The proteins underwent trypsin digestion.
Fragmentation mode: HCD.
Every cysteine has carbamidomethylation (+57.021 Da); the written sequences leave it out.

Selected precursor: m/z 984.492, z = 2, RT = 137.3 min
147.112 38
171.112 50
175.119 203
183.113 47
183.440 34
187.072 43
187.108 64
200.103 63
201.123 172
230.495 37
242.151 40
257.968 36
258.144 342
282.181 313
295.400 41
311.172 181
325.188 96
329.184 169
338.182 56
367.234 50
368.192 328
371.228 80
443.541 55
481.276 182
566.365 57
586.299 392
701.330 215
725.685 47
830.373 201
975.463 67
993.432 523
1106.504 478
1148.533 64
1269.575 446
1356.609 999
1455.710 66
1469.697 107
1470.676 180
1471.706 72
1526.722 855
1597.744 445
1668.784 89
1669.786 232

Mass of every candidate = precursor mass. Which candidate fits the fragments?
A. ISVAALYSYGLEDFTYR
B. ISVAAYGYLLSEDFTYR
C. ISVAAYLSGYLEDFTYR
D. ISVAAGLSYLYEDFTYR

D.

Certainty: very high
Annotated peaks: VA internal at 171.11; y1 at 175.12; b2-H2O at 183.11; SV internal at 187.11; AAG internal at 200.10; b2 at 201.12; VAA internal at 242.15; SVA internal at 258.14; b3-H2O at 282.18; SVAA internal at 329.18; y2 at 338.18; b4 at 371.23; b6-H2O at 481.28; y4 at 586.30; y5 at 701.33; y6 at 830.37; y7 at 993.43; y8 at 1106.50; y9 at 1269.58; y10 at 1356.61; y11 at 1469.70; y12 at 1526.72; y13 at 1597.74; y14 at 1668.78